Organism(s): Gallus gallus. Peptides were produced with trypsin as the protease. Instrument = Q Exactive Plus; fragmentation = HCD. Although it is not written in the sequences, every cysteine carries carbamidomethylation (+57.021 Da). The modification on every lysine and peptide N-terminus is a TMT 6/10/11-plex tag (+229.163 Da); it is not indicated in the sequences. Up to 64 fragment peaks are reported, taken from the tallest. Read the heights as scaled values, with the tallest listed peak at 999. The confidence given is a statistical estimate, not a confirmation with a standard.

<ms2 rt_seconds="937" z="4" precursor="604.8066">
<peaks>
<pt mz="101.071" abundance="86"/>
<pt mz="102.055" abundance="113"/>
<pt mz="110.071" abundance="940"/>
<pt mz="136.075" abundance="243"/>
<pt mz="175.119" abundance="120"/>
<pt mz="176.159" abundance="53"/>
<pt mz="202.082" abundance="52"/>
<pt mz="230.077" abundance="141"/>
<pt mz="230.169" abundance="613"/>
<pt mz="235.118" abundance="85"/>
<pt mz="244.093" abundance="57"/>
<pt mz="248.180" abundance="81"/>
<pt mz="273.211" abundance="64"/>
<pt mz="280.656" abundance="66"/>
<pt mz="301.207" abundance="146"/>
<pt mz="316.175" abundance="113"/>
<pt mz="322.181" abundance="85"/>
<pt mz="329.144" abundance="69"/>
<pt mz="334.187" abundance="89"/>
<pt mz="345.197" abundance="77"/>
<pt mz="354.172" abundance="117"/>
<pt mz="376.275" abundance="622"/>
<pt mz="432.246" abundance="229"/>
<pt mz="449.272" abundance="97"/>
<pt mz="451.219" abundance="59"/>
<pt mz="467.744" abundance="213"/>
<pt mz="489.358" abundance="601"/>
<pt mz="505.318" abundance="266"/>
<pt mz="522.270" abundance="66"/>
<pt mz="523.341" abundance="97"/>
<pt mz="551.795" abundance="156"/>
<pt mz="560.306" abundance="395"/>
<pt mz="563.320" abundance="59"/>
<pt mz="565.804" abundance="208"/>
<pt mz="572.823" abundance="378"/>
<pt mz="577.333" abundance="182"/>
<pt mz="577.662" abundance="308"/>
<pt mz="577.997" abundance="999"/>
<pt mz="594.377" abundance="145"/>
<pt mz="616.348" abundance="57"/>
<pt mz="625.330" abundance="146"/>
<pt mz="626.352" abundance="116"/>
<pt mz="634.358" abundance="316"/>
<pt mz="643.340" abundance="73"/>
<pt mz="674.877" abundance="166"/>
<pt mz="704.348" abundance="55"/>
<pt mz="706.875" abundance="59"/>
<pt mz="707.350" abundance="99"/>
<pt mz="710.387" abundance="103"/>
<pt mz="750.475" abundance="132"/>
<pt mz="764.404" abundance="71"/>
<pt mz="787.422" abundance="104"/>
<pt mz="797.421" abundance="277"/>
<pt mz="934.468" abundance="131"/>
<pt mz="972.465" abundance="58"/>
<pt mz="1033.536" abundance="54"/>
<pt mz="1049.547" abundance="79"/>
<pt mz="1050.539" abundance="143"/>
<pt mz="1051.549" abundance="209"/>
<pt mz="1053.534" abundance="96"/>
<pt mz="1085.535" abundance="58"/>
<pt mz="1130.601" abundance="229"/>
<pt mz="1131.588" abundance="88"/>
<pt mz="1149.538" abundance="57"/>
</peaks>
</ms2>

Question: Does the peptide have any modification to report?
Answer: Yes, it carries oxidation on M4.

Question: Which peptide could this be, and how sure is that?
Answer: AMQM[Oxidation]EEALHPVHYEEK (0.99)

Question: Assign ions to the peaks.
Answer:
376.28,y1
505.32,y2
634.36,y3
797.42,y4
467.74,y5(2+)
1130.60,y7
565.80,y7(2+)
301.21,b1
432.25,b2
560.31,b3
1149.54,b8
616.35,y3-18
625.33,y8-18(2+)
643.34,b4-64
972.47,b7-64
273.21,a1
235.12,int(HP)
334.19,int(HPV)
101.07,Q immonium
102.06,E immonium
110.07,H immonium
136.08,Y immonium
230.17,tag ion

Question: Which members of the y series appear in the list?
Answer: y1, y2, y3, y4, y5 and y7.

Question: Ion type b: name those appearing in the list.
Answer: b1, b2, b3 and b8.

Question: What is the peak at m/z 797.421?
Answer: m/z 797.421 represents y4, namely the last 4 residues (YEEK), charge 1+.